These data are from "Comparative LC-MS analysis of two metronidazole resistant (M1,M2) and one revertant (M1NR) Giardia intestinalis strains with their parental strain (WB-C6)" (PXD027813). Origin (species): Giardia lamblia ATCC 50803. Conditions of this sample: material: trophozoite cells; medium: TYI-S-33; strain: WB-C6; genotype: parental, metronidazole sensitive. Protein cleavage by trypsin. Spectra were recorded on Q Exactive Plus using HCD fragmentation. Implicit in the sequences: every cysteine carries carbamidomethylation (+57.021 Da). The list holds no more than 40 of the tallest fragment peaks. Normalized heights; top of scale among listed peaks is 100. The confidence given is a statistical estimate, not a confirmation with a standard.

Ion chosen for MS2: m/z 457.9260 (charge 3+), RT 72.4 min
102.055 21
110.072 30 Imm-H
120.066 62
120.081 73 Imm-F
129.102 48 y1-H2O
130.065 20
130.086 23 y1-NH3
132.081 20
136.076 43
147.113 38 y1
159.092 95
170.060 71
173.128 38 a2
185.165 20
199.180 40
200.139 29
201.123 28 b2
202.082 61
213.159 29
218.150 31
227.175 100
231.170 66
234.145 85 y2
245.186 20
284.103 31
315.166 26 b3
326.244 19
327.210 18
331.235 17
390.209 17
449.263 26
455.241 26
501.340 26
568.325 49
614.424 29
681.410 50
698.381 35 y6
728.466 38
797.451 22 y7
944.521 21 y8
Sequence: ISNLFVHLVDSK (0.99)
Precursor error: +0.3 ppm
Intensity explained: 30%
Bonds covered: 7 of 11
Neutral mass: 1370.756 Da
Order taken from the database: I1-S2, H7-D10